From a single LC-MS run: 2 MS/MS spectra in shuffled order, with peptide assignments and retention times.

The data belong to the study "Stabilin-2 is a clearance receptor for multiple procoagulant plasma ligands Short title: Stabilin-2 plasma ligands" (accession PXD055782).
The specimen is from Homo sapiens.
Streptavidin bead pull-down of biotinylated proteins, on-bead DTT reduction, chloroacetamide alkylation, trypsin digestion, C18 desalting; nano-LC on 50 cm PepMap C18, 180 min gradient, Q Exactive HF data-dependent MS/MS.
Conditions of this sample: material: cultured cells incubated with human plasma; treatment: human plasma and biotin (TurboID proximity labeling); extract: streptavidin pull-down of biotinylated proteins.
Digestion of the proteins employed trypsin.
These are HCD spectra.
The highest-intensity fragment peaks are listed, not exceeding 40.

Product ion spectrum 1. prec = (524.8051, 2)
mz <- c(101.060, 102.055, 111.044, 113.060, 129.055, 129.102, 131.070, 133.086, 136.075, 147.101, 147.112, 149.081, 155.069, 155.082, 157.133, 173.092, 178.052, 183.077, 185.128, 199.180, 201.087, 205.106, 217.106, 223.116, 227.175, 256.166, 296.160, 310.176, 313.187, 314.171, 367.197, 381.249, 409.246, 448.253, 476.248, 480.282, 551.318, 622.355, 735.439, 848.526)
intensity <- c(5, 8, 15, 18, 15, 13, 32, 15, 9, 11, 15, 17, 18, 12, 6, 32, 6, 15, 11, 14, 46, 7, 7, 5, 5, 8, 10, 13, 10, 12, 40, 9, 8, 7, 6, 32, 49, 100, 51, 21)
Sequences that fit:
1. EALLAALGYK (0.99)
Identified fragments: 147.112 y1, 310.176 y2, 367.197 y3, 480.282 y4, 551.318 y5, 622.355 y6, 735.439 y7, 848.526 y8, 201.087 b2, 314.171 b3, 129.102 y1-18, 183.077 b2-18, 296.160 b3-18, 409.246 b4-18, 102.055 a1, 173.092 a2, 157.133 internal AL-28, 185.128 internal AL, 199.180 internal LL-28, 227.175 internal LL, 256.166 internal LAA, 313.187 internal AALG, 136.075 imm. Y
Eluted at 48.6 min

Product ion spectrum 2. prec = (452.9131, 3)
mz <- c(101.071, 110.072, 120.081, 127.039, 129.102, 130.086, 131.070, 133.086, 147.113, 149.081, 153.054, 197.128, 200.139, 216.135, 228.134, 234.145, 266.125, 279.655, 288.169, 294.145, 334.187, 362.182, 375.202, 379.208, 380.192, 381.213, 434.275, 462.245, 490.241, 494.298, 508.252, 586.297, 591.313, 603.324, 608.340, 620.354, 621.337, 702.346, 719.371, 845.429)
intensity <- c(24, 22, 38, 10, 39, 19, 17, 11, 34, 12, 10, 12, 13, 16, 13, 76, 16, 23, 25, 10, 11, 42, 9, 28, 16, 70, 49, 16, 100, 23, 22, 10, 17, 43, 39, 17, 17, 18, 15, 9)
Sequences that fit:
1. ELHQLQNLFSK (0.99)
Identified fragments: 147.113 y1, 234.145 y2, 381.213 y3, 494.298 y4, 608.340 y5, 380.192 b3, 508.252 b4, 621.337 b5, 375.202 b6^2, 129.102 y1-18, 130.086 y1-17, 216.135 y2-18, 591.313 y5-17, 719.371 y6-17, 362.182 b3-18, 490.241 b4-18, 603.324 b5-18, 845.429 b7-18, 200.139 internal NL-28, 228.134 internal NL, 266.125 internal HQ, 379.208 internal LHQ, 101.071 imm. Q, 110.072 imm. H, 120.081 imm. F
Eluted at 39.3 min